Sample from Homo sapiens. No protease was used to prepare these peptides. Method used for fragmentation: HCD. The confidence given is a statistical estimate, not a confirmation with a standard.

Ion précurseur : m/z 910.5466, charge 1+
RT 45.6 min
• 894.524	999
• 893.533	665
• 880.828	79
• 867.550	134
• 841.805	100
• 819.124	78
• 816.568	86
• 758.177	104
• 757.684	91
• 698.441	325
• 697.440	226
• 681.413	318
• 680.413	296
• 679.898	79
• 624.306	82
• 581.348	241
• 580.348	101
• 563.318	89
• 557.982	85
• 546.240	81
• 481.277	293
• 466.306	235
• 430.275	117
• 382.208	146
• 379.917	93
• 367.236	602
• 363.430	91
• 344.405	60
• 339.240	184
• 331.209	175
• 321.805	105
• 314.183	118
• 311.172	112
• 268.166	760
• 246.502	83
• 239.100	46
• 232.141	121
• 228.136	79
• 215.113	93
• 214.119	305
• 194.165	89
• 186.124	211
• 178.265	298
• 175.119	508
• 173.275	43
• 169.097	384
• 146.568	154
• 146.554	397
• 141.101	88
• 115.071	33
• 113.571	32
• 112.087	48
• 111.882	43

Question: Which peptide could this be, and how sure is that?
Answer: NVPAVVVGR
Confidence: high, 99%
Close rivals: n/a

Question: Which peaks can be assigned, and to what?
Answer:
R-17 immonium 112.087
y1 175.119
a2 186.124
b2 214.119
y2 232.141
int. VPA 268.166
b3 311.172
y3 331.209
int. VPAV 367.236
b4 382.208
y4 430.275
int. PAVVV 466.306
b5 481.277
b6-17 563.318
b6 580.348
y7-17 680.413
y7 697.440
parent-17 893.533

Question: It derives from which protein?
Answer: Mannose-P-dolichol utilization defect 1 protein (MPDU1, O75352), residues 161 to 169.

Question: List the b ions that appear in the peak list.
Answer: b2, b3, b4, b5 and b6.